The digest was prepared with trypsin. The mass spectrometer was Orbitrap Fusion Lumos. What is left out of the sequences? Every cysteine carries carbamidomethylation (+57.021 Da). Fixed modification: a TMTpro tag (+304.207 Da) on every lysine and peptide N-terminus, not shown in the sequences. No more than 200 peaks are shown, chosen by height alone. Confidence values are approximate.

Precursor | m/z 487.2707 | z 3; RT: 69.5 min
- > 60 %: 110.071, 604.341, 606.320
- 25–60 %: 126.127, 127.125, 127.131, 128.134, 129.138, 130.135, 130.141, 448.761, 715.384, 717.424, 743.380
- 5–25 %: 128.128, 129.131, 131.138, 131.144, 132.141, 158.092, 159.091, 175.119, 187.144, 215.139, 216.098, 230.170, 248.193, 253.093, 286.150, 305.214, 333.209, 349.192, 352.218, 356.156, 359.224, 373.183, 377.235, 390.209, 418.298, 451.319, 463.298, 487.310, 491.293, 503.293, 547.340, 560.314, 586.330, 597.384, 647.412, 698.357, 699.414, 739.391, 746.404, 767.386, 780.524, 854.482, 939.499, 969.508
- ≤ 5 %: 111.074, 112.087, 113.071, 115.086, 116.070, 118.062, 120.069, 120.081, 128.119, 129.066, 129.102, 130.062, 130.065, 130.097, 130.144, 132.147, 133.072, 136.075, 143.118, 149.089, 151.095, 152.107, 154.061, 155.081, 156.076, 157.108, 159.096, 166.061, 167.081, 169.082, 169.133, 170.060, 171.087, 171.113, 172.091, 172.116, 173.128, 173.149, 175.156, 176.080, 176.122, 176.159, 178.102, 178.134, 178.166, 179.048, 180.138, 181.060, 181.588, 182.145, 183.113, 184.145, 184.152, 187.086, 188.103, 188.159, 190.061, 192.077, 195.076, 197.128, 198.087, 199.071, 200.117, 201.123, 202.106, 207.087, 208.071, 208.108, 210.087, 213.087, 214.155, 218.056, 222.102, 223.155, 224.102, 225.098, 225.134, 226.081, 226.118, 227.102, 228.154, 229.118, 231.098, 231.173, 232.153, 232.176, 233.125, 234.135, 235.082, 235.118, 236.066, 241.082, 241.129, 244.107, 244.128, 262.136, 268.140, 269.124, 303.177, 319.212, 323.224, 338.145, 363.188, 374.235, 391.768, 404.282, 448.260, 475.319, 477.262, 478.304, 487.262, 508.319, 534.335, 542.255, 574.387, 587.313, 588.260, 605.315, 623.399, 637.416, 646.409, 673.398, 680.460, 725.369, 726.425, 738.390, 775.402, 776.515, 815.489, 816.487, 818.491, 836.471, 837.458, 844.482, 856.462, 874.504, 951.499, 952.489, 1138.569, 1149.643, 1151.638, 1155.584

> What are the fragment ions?
b2 606.320
imm(H) 110.071
y5 604.341
a3 715.384
reporter 130.135
reporter 130.141
y6 717.424
reporter 126.127
reporter 127.131
reporter 129.138
reporter 128.134
b3 743.380
reporter 127.125
reporter 128.128
y1 175.119
reporter 132.141
reporter 131.138
y4 503.293
reporter 131.144
reporter 129.131
whole tag 305.214
y3 390.209
y3-NH3 373.183
b1 491.293
y7 854.482
int. SQ 216.098
y2-NH3 286.150
int. LT-CO 187.144
imm(W) 159.091
int. LT 215.139
a1 463.298
y8 969.508
int. DH 253.093
y6-H2O 699.414
y1-NH3 158.092
b5-H2O 939.499
y5-H2O 586.330
int. DH-CO 225.098
b3-H2O++ 363.188
b3-H2O 725.369
y2 303.177
imm(H) isotope 111.074
int. LT-H2O 197.128
imm(R-NH3) 112.087
y5-NH3 587.313
b4 856.462
y8-H2O 951.499
y7-H2O 836.471
int. LS 201.123
int. SQ-H2O 198.087
reporter 132.147
int. LS-CO 173.128
y8-NH3 952.489
y1 isotope 176.122
int. SQ-CO 188.103
y7-NH3 837.458
y1-H2O 157.108
reporter 130.144
int. LS-H2O 183.113
y1-NH3 isotope 159.096

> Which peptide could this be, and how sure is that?
WDHLTLSQR [0.99]

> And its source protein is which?
Metalloproteinase inhibitor 3 (Timp3, P39876), residues 124 to 132.

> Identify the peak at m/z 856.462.
The annotation at m/z 856.462 is b4, which stands for the first 4 residues (WDHL), charge 1+.

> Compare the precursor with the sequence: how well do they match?
With a calculated m/z of 487.2707, the error comes to -0.1 ppm.